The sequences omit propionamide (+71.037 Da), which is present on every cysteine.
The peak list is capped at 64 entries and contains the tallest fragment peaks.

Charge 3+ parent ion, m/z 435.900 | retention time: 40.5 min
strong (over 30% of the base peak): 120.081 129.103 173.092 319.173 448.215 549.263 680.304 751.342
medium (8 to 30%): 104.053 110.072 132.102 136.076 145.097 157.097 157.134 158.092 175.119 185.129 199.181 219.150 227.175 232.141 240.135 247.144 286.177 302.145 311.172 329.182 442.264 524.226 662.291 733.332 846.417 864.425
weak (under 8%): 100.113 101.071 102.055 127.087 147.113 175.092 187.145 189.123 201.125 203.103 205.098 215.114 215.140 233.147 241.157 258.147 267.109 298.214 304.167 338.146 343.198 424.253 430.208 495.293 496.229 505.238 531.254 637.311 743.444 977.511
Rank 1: GVTALIAMTESGR
Reliability: 99%
Chemical formula: C54H96N16O19S
Calculated monoisotopic mass: 1304.6758 Da
Matched intensity: 75%
Backbone bonds with an ion: 11 of 12
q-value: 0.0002
Order taken from the database: G1-V2
Fragment ions: 175.119 [y1]; 232.141 [y2]; 319.173 [y3]; 448.215 [y4]; 549.263 [y5]; 680.304 [y6]; 751.342 [y7]; 864.425 [y8]; 977.511 [y9]; 157.097 [b2]; 258.147 [b3]; 329.182 [b4]; 442.264 [b5]; 158.092 [y1-NH3]; 215.114 [y2-NH3]; 302.145 [y3-NH3]; 430.208 [y4-H2O]; 531.254 [y5-H2O]; 662.291 [y6-H2O]; 733.332 [y7-H2O]; 846.417 [y8-H2O]; 240.135 [b3-H2O]; 311.172 [b4-H2O]; 424.253 [b5-H2O]; 129.103 [a2]; 145.097 [int TA-CO]; 157.134 [int AL-CO]; 173.092 [int TA]; 185.129 [int AL]; 199.181 [int LI-CO]; 201.125 [int VT]; 227.175 [int LI]; 286.177 [int TAL]; 298.214 [int ALI]; 102.055 [Imm-E]; 104.053 [Imm-M]

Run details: The protease here was trypsin. The instrument used was Q Exactive.